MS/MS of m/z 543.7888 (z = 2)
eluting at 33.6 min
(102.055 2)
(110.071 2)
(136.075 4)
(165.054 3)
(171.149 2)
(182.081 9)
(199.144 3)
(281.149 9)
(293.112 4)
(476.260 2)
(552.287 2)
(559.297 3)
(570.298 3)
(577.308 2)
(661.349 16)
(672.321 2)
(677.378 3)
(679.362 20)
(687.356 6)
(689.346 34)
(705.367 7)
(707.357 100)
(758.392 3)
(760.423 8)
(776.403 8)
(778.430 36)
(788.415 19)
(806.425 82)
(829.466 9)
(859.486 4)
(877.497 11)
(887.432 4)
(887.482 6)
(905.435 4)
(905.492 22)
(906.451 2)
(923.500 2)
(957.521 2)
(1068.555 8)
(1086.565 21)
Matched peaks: 182.08 [y1], 281.15 [y2], 829.47 [y7], 957.52 [y8], 570.30 [b5], 707.36 [b6], 806.43 [b7], 905.49 [b8], 552.29 [b5-H2O], 689.35 [b6-H2O], 788.42 [b7-H2O], 887.48 [b8-H2O], 102.06 [a1], 679.36 [a6], 778.43 [a7], 877.50 [a8], 1086.57 [parent], 171.15 [internal-VV-CO], 199.14 [internal-VV], 110.07 [immonium H], 136.08 [immonium Y]
Sequence: EQGRVHVVY
ID confidence: 0.99
Mods: none | Molecular formula: C48H75N15O14 | Share of listed intensity explained: 81% | Cleavages seen: 6 of 8 | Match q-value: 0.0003 | Protein match: A disintegrin and metalloproteinase with thrombospondin motifs 2 (ADAMTS2, O95450) | Residues: 204-212 | Order not shown by the fragments: G3-V5

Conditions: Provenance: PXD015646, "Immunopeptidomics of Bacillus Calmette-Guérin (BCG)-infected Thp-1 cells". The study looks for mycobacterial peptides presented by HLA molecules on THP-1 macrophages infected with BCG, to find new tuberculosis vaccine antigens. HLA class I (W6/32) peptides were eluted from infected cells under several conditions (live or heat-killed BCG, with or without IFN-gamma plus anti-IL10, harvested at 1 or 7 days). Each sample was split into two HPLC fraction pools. Experimental condition: organism: Homo sapiens infected with Mycobacterium bovis BCG; strain: THP-1; material: macrophage-like cells (PMA-differentiated); treatment: infection with BCG-GFP; extract: HLA class I-bound peptides (W6/32 immunoprecipitation); fraction: pooled odd HPLC fractions. These peptides were analyzed without prior protease digestion. The instrument used was Orbitrap Fusion Lumos.